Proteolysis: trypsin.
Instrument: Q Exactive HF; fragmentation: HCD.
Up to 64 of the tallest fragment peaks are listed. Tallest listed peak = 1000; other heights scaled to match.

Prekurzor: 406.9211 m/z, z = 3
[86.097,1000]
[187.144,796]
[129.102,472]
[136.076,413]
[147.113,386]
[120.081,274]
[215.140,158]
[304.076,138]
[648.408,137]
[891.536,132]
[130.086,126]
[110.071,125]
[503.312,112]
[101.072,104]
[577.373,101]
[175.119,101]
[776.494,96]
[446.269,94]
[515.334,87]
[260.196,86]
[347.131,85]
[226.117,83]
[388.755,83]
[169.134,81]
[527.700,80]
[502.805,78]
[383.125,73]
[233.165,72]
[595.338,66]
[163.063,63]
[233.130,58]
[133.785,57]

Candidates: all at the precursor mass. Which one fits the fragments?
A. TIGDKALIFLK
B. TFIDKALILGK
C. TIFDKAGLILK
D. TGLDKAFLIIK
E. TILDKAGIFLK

Answer E: TILDKAGIFLK.

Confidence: high, 99%
Marked peaks: 147.113 (y1+), 260.196 (y2+), 577.373 (y5+), 648.408 (y6+), 776.494 (y7+), 388.755 (y7++), 891.536 (y8+), 446.269 (y8++), 502.805 (y9++), 215.140 (b2+), 129.102 (y1-H2O+), 130.086 (y1-NH3+), 187.144 (a2+), 86.097 (imm. L/I), 120.081 (imm. F)